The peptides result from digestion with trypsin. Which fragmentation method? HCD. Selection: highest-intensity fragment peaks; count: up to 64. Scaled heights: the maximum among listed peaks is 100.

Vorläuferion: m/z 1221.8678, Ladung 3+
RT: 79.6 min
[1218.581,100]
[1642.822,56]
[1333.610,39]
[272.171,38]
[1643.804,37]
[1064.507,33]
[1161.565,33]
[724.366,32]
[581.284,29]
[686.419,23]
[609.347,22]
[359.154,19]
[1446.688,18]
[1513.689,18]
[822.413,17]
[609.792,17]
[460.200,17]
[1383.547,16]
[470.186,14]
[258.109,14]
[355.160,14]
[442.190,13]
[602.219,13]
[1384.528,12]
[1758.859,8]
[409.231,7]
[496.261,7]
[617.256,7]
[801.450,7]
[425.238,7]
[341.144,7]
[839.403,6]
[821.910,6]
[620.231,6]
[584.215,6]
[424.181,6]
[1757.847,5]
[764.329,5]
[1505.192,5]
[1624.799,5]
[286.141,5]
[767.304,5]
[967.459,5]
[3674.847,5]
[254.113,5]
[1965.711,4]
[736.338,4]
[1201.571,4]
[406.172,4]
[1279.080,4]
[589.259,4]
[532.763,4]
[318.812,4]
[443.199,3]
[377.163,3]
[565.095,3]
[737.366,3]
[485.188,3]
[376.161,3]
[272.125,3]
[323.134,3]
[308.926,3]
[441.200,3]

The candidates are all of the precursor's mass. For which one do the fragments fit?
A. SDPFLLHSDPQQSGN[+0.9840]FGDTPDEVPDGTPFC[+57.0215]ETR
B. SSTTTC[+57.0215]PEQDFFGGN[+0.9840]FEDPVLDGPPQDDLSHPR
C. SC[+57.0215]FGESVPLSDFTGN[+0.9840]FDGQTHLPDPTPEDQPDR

Option B. b and y ions matched in the spectrum: 0 for A, 21 for B and 1 for C.

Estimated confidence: 85%
Not ruled out: SSTTTC[+57.0215]PEQDFFGGNFEDPVLDGPPQDDLSHPR via the M+1 peak - 10%
Ions assigned under the best match: 258.109: b3-18; 272.171: y2; 286.141: int(LDG); 341.144: int(PQD); 355.160: int(PEQ); 359.154: b4-18; 377.163: b4; 409.231: y3; 425.238: int(DPVL); 441.200: int(EDPV); 460.200: b5-18; 470.186: int(PEQD); 496.261: y4; 532.763: y9^2+; 581.284: y10^2+; 609.347: y5; 609.792: y11^2+; 617.256: int(PEQDF); 620.231: b6-18; 724.366: y6; 821.910: y15^2+; 839.403: y7; 967.459: y8; 1064.507: y9; 1161.565: y10; 1201.571: y11-17; 1218.581: y11; 1279.080: y23^2+; 1333.610: y12; 1383.547: b12-18; 1384.528: b12-17; 1446.688: y13; 1513.689: y27^2+; 1624.799: y15-18; 1642.822: y15; 1757.847: y16; 1758.859: y16 M+1